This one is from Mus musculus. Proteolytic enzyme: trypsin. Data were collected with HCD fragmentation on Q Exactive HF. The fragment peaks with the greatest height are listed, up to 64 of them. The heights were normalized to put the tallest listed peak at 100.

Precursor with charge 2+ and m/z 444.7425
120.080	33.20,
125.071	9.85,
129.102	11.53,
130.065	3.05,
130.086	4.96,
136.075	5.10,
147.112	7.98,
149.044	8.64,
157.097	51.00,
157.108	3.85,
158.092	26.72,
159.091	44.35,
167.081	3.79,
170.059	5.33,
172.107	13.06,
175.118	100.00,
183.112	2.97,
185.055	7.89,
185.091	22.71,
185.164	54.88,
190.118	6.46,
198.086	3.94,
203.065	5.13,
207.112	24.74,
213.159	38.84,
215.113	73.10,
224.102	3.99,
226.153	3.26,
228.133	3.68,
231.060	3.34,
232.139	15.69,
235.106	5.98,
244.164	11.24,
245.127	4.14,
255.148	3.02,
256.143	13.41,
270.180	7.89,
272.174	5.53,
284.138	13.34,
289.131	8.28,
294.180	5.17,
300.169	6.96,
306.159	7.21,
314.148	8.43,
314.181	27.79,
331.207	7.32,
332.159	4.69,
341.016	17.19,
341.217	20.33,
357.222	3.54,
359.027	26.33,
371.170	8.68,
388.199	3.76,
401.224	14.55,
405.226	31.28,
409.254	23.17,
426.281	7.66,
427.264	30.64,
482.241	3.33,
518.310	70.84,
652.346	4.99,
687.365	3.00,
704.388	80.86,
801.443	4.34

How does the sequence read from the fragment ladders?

Precursor (2+) at m/z 444.7425: neutral mass 887.470 Da.

With water plus a proton (19.018) as the starting point, the y ladder from the C-terminus reads:
y1 175.118: +156.100 = R
y2 306.159: +131.041 = M
y3 405.226: +99.067 = V
y4 518.310: +113.084 = L/I
y5 704.388: +186.078 = W
y6 801.443: +97.055 = P
From the end of the y ladder to the whole peptide (MH+): 87.03 = S

b series, N-terminal residue first, counted from a proton (1.007):
b2 185.091: +184.084 = a gap that fits P + S (order open)
b3 371.170: +186.079 = W

Match = SPWLVMR, mass (calc.) = 887.469 Da. These steps cannot tell L from I.

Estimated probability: 0.99
What each peak is: y1 175.118 | y2 306.159 | y3 405.226 | y4 518.310 | y5 704.388 | y6 801.443 | y6^2+ 401.224 | b2 185.091 | b3 371.170 | y1-18 157.108 | y1-17 158.092 | y2-17 289.131 | y3-17 388.199 | y5-17 687.365 | b2-18 167.081 | a2 157.097 | LV-28 internal 185.164 | LV internal 213.159 | PW-28 internal 256.143 | WL-28 internal 272.174 | PW internal 284.138 | WL internal 300.169 | imm(W) 159.091